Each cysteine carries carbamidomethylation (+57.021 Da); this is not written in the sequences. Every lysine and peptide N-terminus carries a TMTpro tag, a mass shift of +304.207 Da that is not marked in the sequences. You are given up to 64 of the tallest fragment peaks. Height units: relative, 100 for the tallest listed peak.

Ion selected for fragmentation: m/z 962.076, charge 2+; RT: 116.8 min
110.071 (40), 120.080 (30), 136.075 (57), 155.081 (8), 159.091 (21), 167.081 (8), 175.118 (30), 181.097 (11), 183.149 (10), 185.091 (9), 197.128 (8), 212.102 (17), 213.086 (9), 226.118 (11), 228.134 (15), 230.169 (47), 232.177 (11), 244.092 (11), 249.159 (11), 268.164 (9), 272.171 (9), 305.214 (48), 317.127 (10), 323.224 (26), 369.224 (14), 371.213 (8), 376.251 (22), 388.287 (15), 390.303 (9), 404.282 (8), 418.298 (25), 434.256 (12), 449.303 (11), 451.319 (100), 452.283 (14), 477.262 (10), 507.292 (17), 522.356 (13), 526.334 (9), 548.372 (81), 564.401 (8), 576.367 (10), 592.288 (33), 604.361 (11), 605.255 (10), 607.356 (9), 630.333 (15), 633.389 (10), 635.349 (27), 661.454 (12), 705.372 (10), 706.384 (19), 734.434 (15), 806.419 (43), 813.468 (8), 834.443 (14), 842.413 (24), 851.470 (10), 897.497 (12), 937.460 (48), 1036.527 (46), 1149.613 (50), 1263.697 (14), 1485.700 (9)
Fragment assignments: 305.214 is tag ion, 451.319 is y1, 477.262 is b2, 548.372 is y2, 592.288 is b3, 661.454 is y3, 705.372 is b4, 806.419 is b5, 937.460 is b6, 1036.527 is b7, 1149.613 is b8
Candidates:
1. GDDITMVLILPK (confidence 99%)
Molecular formula: C75[13C]14H153N15[15N]4O24S
Intensity explained: 37%
Order not fixed by the main ion series: G1-D2

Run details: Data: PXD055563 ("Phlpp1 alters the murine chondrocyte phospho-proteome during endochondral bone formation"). organism=Mus musculus. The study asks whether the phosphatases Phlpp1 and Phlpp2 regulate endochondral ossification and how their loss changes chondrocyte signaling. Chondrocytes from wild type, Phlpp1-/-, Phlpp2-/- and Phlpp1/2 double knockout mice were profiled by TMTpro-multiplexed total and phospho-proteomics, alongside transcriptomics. Conditions of this sample: material: chondrocytes; extract: total protein (unenriched); fraction: 12. For digestion, trypsin was used. Measured on Orbitrap Fusion Lumos.